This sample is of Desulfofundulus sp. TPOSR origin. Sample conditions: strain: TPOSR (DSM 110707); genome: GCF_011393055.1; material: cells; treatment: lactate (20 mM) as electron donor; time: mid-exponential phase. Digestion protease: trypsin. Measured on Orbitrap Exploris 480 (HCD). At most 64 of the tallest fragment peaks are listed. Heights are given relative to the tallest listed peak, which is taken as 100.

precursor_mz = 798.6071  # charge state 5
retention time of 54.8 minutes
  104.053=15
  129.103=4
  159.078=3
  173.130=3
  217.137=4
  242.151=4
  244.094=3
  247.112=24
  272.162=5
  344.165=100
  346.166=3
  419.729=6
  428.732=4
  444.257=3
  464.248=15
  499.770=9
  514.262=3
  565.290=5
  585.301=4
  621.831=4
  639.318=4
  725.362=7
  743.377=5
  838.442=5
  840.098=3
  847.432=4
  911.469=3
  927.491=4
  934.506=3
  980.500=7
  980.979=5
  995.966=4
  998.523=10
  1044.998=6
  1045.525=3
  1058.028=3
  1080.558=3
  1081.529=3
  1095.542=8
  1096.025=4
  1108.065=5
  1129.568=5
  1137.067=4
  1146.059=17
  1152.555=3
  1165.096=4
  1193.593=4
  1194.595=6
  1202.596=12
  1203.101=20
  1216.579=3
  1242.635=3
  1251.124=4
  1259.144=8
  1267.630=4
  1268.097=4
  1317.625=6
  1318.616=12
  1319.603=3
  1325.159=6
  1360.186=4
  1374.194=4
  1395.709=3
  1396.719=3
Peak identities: y2 (247.112), y3 (344.165), y20^2 (1044.998), y23^2 (1216.579), y25^2 (1317.625), y26^2 (1374.194), b2 (159.078), b3 (272.162), b5 (514.262), b6 (585.301), b8 (743.377), b10 (927.491), b11 (998.523), b12 (1129.568), b13 (1242.635), b7-17 (639.318), b8-18 (725.362), b9-18 (838.442), b11-18 (980.500), int. LQ (242.151), immonium M (104.053)
Suggested sequence: SALQNAASIAAMILTTETLVAEKPEKEKDTGMGGGMPPM, strong
Modifications: none
Error: +8.2 ppm
Intensity explained: 50%
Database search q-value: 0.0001
Protein match: Chaperonin GroEL (groEL, A0A1M6E6S5)
Residues: 501-539
Measured neutral mass: 3987.999 Da